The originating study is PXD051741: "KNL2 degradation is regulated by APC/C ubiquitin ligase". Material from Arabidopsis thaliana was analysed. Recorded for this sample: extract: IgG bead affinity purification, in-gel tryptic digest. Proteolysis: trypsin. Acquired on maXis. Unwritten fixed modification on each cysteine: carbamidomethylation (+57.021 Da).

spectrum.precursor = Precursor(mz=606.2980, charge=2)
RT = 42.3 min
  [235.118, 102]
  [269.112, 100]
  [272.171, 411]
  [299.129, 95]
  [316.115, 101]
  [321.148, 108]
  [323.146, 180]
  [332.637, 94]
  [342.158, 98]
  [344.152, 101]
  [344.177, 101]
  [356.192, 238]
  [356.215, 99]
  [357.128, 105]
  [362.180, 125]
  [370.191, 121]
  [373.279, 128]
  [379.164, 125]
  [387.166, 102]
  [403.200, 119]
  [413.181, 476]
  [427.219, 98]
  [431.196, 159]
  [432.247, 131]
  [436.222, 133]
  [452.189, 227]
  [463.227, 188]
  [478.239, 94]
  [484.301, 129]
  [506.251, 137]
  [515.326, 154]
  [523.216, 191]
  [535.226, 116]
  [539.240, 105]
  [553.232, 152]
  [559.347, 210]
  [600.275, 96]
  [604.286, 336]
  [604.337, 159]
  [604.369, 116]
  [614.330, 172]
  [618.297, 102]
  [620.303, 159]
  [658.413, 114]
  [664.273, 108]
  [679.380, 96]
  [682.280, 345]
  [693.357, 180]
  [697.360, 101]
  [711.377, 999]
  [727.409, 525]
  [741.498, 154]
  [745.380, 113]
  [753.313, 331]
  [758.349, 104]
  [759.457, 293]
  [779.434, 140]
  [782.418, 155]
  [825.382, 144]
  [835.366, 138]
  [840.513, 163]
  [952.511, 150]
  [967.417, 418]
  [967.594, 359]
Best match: HNAETEAVDLL
Confidence in the match: very high, 99%
Theoretical neutral mass: 1210.5830 Da; Error: -1.3 ppm; Explained intensity: 18%; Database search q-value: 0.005; Order taken from the database: H1-A3, V8-D9
Interpreted peaks:
  [235.118, 102] [?]
  [269.112, 100] [?]
  [272.171, 411] [?]
  [299.129, 95] [?]
  [316.115, 101] [?]
  [321.148, 108] [?]
  [323.146, 180] [b3]
  [332.637, 94] [b6-H2O++]
  [342.158, 98] [?]
  [344.152, 101] [?]
  [344.177, 101] [?]
  [356.192, 238] [?]
  [356.215, 99] [?]
  [357.128, 105] [?]
  [362.180, 125] [?]
  [370.191, 121] [?]
  [373.279, 128] [?]
  [379.164, 125] [?]
  [387.166, 102] [?]
  [403.200, 119] [?]
  [413.181, 476] [?]
  [427.219, 98] [?]
  [431.196, 159] [?]
  [432.247, 131] [?]
  [436.222, 133] [?]
  [452.189, 227] [b4]
  [463.227, 188] [?]
  [478.239, 94] [?]
  [484.301, 129] [?]
  [506.251, 137] [?]
  [515.326, 154] [?]
  [523.216, 191] [?]
  [535.226, 116] [b5-H2O]
  [539.240, 105] [?]
  [553.232, 152] [b5]
  [559.347, 210] [?]
  [600.275, 96] [?]
  [604.286, 336] [?]
  [604.337, 159] [?]
  [604.369, 116] [?]
  [614.330, 172] [?]
  [618.297, 102] [?]
  [620.303, 159] [?]
  [658.413, 114] [?]
  [664.273, 108] [b6-H2O]
  [679.380, 96] [?]
  [682.280, 345] [b6]
  [693.357, 180] [?]
  [697.360, 101] [?]
  [711.377, 999] [?]
  [727.409, 525] [?]
  [741.498, 154] [?]
  [745.380, 113] [?]
  [753.313, 331] [b7]
  [758.349, 104] [?]
  [759.457, 293] [?]
  [779.434, 140] [?]
  [782.418, 155] [?]
  [825.382, 144] [?]
  [835.366, 138] [b8-NH3]
  [840.513, 163] [?]
  [952.511, 150] [?]
  [967.417, 418] [b9]
  [967.594, 359] [?]